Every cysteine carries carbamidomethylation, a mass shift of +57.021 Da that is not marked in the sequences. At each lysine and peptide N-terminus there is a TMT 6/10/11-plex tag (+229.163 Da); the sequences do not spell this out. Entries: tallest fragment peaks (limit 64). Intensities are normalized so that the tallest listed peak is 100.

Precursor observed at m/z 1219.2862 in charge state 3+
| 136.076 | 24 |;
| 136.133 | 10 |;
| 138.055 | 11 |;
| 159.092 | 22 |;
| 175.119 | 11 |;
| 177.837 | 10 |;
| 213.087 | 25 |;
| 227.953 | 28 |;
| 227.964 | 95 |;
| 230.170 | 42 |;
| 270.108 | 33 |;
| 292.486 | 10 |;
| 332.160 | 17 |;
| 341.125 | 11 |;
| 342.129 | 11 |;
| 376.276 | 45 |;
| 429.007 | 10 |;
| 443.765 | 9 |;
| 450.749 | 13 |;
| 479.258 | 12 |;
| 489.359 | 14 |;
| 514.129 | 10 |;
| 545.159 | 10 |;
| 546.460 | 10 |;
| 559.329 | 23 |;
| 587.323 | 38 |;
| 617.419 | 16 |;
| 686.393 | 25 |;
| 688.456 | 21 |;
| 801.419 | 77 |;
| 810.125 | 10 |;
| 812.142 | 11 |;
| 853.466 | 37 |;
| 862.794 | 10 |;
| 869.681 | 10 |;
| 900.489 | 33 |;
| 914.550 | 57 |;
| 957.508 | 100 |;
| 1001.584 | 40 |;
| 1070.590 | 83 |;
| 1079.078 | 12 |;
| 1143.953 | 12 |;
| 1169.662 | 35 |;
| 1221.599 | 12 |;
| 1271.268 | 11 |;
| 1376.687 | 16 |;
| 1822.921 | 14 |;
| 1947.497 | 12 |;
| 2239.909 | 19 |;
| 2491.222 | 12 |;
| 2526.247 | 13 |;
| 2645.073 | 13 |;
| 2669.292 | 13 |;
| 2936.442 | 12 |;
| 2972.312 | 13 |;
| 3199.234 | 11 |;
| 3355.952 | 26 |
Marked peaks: 957.508 b7, 1070.590 b8, 801.419 b5, 914.550 y6, 376.276 y1, 230.170 whole tag, 1001.584 y7, 587.323 b3, 1169.662 b9, 900.489 b6, 270.108 internal GPD, 686.393 b4, 213.087 internal PD, 136.076 imm Y, 559.329 a3, 688.456 y4, 332.160 internal PAY, 1376.687 y10, 617.419 y3, 489.359 y2
Suggested sequence: DLEVDVGLVYSLGPDFPAYEMDSPEAQIK
Estimated probability: 99%
Could also be: nothing close
Modifications: only the fixed ones; Elemental formula: C160[13C]8H257N33[15N]2O53S; Calculated mass: 3654.8421 Da; Mass error: -1.5 ppm; Share of listed intensity explained: 57%; Bond coverage: 14 of 28

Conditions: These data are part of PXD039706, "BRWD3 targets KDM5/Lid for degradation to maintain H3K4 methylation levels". The origin of the sample is Drosophila melanogaster. Conditions of this sample: material: embryos; time: 18-24 h after egg laying; extract: anti-HA immunoprecipitation; mixed conditions: BRWD3-HA IP and Oregon-R control IP, 3 replicates each. Enzyme used for proteolysis: trypsin. Mass spectrometer Orbitrap Fusion, fragmentation HCD.